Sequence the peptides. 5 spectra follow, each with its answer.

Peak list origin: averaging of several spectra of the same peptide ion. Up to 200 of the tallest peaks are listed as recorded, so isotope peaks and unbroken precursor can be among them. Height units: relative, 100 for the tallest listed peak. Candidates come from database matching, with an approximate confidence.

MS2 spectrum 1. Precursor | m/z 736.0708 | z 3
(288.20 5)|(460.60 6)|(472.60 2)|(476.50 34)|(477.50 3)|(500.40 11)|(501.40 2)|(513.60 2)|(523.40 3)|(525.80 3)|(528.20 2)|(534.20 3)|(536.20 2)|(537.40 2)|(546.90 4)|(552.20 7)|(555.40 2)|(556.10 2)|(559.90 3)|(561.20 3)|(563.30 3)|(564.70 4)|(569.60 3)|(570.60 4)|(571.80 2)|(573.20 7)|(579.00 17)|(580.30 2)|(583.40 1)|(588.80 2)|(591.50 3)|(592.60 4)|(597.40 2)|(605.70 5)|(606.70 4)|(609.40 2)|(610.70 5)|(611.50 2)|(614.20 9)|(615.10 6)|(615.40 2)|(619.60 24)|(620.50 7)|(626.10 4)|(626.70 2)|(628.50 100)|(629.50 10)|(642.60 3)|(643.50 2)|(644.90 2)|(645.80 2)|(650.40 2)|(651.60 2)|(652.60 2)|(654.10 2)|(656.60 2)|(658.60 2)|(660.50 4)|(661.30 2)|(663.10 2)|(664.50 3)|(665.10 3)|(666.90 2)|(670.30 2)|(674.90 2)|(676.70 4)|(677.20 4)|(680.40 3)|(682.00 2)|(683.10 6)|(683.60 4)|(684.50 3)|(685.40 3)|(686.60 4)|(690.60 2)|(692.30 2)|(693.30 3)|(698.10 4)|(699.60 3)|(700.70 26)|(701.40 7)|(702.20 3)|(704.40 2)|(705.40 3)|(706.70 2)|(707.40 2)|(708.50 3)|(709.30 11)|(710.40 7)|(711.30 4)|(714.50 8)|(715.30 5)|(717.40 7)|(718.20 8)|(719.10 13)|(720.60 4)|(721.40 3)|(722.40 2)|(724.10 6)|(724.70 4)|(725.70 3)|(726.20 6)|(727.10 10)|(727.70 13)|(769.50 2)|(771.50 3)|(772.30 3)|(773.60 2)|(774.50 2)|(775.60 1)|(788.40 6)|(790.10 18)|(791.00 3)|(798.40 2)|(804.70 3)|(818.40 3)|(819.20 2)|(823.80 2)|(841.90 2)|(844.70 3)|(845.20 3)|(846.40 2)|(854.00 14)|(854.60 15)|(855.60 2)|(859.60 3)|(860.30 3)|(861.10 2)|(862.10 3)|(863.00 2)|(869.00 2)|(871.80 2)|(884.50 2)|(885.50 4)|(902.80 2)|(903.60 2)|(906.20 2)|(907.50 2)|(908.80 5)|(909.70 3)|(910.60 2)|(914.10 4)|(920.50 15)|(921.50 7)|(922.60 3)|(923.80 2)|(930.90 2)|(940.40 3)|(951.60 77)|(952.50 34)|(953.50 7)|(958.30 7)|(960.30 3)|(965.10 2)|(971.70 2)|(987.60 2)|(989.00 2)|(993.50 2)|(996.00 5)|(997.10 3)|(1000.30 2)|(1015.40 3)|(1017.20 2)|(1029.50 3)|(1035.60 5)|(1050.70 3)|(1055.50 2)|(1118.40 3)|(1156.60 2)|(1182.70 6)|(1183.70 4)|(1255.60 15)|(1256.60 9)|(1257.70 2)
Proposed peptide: TQHSLAGQVYAVPLIQPDLR (fairly confident)
Monoisotopic mass: 2205.1906 Da
Matched peaks: [(288.20, "y2"), (500.40, "y4"), (854.60, "y7"), (951.60, "y8"), (476.50, "y8²⁺"), (1050.70, "y9"), (920.50, "y17²⁺"), (1156.60, "b11"), (579.00, "b11²⁺"), (1255.60, "b12"), (790.10, "b15²⁺"), (854.00, "b16²⁺"), (619.60, "b12-H2O²⁺"), (628.50, "y5 or b12²⁺"), (501.40, "y4 isotope"), (855.60, "y7 isotope"), (952.50, "y8 isotope"), (1256.60, "b12 isotope")]

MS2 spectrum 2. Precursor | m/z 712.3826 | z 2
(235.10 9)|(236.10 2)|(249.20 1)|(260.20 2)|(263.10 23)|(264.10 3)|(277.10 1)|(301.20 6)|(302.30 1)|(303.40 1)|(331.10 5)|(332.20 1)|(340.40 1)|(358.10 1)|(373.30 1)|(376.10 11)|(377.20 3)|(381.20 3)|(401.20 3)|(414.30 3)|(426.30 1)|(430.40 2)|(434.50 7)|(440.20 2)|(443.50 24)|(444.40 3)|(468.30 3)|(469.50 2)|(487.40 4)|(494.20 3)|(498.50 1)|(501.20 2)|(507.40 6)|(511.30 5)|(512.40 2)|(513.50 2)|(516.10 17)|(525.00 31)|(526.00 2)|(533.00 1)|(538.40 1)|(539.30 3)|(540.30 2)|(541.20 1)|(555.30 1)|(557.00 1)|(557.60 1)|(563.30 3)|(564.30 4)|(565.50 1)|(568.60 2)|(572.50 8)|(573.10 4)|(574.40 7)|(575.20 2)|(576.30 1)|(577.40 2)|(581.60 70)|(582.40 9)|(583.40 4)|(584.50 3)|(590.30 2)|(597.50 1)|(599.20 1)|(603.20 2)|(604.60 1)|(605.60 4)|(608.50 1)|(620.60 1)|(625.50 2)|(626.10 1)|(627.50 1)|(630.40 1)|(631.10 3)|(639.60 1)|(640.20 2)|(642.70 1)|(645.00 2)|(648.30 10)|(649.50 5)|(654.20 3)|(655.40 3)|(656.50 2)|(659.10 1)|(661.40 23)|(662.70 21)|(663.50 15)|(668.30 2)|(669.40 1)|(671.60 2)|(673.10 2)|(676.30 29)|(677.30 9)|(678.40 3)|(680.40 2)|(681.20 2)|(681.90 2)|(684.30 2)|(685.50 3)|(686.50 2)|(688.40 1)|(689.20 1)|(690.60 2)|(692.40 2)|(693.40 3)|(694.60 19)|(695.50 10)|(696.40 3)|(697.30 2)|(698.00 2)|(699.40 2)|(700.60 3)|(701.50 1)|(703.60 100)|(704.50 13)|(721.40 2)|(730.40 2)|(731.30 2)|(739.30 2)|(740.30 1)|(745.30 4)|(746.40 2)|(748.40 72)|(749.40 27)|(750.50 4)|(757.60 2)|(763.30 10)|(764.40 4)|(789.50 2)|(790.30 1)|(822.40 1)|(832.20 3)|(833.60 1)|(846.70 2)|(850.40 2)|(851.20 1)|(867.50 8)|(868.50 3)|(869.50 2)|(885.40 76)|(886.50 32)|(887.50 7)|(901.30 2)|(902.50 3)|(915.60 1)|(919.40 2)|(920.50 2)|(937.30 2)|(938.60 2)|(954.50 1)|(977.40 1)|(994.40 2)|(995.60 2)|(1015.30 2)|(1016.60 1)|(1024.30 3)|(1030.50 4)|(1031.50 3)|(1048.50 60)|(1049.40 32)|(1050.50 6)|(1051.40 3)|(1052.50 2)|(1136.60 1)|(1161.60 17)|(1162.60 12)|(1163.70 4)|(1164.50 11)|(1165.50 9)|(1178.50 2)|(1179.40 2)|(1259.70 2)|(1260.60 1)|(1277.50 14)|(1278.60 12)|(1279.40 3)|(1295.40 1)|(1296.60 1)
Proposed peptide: VYIYHSSSGGLLK (confident)
Monoisotopic mass: 1422.7507 Da
Matched peaks: [(260.20, "y2"), (487.40, "y5"), (574.40, "y6"), (661.40, "y7"), (748.40, "y8"), (885.40, "y9"), (443.50, "y9²⁺"), (1048.50, "y10"), (525.00, "y10²⁺"), (1161.60, "y11"), (581.60, "y11²⁺"), (662.70, "y12²⁺"), (263.10, "b2"), (376.10, "b3"), (539.30, "b4"), (676.30, "b5"), (763.30, "b6"), (850.40, "b7"), (1164.50, "b11"), (1277.50, "b12"), (730.40, "y8-H2O"), (867.50, "y9-H2O"), (1030.50, "y10-H2O"), (572.50, "y11-H2O²⁺"), (745.30, "b6-H2O"), (1259.70, "b12-H2O"), (235.10, "a2"), (511.30, "a4"), (648.30, "a5"), (703.60, "precursor-H2O²⁺"), (377.20, "b3 isotope"), (677.30, "b5 isotope"), (746.40, "b6-H2O isotope"), (749.40, "y8 isotope"), (764.40, "b6 isotope"), (886.50, "y9 isotope"), (1049.40, "y10 isotope"), (1162.60, "y11 isotope"), (1165.50, "b11 isotope"), (1260.60, "b12-H2O isotope"), (1278.60, "b12 isotope")]

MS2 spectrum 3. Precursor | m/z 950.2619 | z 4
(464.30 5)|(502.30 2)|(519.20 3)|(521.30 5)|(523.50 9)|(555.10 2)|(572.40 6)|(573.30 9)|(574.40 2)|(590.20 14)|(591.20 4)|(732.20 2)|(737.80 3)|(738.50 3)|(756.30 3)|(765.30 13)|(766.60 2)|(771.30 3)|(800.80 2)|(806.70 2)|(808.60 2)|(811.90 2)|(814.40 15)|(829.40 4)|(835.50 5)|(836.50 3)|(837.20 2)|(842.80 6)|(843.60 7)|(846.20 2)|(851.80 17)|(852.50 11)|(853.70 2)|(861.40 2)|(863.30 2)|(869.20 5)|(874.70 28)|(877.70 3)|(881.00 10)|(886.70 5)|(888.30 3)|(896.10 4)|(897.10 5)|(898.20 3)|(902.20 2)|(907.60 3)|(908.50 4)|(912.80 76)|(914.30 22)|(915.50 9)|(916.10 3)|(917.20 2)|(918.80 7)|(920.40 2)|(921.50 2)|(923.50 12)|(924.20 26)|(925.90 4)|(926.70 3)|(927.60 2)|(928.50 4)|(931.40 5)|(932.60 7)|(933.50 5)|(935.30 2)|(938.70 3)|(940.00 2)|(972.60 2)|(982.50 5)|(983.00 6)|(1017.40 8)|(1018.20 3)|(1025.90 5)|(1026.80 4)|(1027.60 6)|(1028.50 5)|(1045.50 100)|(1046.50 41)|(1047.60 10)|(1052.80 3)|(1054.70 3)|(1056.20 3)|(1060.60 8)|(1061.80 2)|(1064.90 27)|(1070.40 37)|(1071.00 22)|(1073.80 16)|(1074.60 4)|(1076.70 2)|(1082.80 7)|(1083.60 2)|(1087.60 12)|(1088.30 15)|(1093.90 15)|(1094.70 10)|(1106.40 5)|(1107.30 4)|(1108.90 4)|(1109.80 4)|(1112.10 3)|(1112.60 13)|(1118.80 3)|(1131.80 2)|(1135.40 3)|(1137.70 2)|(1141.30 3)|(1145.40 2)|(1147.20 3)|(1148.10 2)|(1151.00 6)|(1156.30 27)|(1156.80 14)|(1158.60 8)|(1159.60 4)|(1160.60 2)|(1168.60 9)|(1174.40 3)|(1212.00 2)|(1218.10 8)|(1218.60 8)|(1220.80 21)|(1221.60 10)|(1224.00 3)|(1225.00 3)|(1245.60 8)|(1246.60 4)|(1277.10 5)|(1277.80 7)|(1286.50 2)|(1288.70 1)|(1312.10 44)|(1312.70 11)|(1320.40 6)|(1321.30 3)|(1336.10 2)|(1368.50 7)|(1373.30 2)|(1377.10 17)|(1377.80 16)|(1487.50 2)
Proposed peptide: NSFGLAPAAPLQVHAPLSPNQTVEISLPLNTVGSVMK (confident)
Monoisotopic mass: 3797.0186 Da
Matched peaks: [(464.30, "y4"), (521.30, "y5"), (835.50, "y8"), (1045.50, "y10"), (523.50, "y10²⁺"), (1158.60, "y11"), (1245.60, "y12"), (1070.40, "y31³⁺"), (519.20, "b5"), (590.20, "b6"), (829.40, "b9"), (1156.30, "b23²⁺"), (1220.80, "b24²⁺"), (1377.10, "b27²⁺"), (573.30, "b6-NH3"), (1312.10, "b26-H2O²⁺ or b26-NH3²⁺"), (574.40, "b6-NH3 isotope"), (591.20, "b6 isotope"), (836.50, "y8 isotope"), (1046.50, "y10 isotope"), (1159.60, "y11 isotope"), (1246.60, "y12 isotope")]

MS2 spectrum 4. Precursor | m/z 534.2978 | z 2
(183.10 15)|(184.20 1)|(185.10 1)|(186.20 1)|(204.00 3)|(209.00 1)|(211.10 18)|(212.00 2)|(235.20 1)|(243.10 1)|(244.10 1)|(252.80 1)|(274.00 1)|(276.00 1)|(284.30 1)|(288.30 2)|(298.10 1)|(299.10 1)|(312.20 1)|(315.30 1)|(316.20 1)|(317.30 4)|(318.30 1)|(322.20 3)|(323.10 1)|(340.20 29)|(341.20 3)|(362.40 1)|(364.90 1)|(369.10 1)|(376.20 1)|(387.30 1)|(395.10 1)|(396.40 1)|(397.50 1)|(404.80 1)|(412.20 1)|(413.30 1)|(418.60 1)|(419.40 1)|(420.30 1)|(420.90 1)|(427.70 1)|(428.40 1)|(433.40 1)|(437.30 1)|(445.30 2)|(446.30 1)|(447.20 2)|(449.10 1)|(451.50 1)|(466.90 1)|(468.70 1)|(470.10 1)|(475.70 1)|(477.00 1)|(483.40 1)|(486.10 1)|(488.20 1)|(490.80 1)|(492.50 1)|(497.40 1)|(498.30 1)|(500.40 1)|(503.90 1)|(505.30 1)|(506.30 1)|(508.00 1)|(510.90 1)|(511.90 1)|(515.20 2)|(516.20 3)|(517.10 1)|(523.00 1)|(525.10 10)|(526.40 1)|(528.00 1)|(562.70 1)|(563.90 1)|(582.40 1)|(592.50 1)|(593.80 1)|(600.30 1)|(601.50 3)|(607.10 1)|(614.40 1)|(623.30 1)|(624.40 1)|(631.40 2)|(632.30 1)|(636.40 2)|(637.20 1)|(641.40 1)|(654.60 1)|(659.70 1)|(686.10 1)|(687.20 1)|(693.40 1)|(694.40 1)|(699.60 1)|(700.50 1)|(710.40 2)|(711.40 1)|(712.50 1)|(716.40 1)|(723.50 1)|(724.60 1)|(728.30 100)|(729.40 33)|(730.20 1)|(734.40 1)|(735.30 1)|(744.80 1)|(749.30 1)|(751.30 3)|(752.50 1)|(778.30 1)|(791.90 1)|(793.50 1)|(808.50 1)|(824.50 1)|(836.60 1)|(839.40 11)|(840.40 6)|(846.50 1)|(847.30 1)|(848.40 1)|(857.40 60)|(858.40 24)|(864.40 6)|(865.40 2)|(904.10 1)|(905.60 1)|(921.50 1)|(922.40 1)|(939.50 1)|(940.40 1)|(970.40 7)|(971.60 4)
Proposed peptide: PLEPWQIGK (confident)
Monoisotopic mass: 1066.5811 Da
Matched peaks: [(204.00, "y2"), (317.30, "y3"), (445.30, "y4"), (728.30, "y6"), (857.40, "y7"), (970.40, "y8"), (211.10, "b2"), (340.20, "b3"), (751.30, "b6"), (864.40, "b7"), (839.40, "y7-H2O"), (322.20, "b3-H2O"), (183.10, "a2"), (525.10, "precursor-H2O²⁺"), (446.30, "y4 isotope"), (729.40, "y6 isotope"), (858.40, "y7 isotope"), (865.40, "b7 isotope"), (971.60, "y8 isotope")]

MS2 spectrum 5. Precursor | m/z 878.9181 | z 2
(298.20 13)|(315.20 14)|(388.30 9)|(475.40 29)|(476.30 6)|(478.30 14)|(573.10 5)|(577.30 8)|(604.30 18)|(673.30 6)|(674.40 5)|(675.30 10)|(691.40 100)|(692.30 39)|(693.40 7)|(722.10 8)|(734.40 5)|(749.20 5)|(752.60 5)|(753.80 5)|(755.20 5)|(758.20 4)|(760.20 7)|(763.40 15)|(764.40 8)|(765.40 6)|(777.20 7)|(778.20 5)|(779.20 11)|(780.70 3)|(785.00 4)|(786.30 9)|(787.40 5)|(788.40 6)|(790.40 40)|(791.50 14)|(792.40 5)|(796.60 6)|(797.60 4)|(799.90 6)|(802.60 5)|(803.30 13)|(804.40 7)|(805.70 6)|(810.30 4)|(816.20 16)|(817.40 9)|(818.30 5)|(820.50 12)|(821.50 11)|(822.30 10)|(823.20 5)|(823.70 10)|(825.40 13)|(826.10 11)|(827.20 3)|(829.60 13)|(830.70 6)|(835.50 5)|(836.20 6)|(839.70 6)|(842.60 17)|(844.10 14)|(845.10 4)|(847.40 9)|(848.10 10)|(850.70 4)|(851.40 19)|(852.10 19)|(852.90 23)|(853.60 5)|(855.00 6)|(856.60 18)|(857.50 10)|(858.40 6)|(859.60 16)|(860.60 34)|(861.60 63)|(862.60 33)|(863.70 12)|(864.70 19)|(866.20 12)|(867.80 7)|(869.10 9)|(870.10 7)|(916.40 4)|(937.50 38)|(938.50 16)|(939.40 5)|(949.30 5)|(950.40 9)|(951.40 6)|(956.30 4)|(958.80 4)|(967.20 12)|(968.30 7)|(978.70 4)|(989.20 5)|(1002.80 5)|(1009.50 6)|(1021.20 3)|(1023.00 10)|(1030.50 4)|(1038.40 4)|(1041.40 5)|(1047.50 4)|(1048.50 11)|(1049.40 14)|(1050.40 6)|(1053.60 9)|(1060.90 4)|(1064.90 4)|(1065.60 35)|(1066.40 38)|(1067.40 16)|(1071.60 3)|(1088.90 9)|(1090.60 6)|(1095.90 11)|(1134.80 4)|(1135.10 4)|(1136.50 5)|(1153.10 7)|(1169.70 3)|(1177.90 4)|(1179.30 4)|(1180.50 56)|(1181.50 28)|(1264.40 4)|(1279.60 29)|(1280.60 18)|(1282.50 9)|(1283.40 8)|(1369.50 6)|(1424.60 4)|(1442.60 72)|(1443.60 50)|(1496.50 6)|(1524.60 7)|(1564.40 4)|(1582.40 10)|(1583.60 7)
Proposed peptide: WQYVDQFVSESGGVR (confident)
Monoisotopic mass: 1755.8216 Da
Matched peaks: [(388.30, "y4"), (475.40, "y5"), (604.30, "y6"), (691.40, "y7"), (790.40, "y8"), (937.50, "y9"), (1065.60, "y10"), (1180.50, "y11"), (1279.60, "y12"), (1442.60, "y13"), (722.10, "y13²⁺"), (315.20, "b2"), (478.30, "b3"), (577.30, "b4"), (820.50, "b6"), (1066.40, "b8"), (1282.50, "b10"), (1369.50, "b11"), (673.30, "y7-H2O"), (1047.50, "y10-H2O"), (1424.60, "y13-H2O"), (298.20, "b2-NH3"), (675.30, "b5-NH3"), (803.30, "b6-NH3"), (950.40, "b7-NH3"), (1049.40, "b8-NH3"), (1136.50, "b9-NH3"), (1048.50, "b8-H2O or y10-NH3"), (476.30, "y5 isotope"), (791.50, "y8 isotope"), (804.40, "b6-NH3 isotope"), (938.50, "y9 isotope"), (951.40, "b7-NH3 isotope"), (1050.40, "b8-NH3 isotope"), (1067.40, "b8 isotope"), (1181.50, "y11 isotope"), (1280.60, "y12 isotope"), (1283.40, "b10 isotope"), (1443.60, "y13 isotope")]

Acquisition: organism=Rattus norvegicus. MS2 fragmentation method: CID. MS2 resolution: low (0.5 m/z tolerance).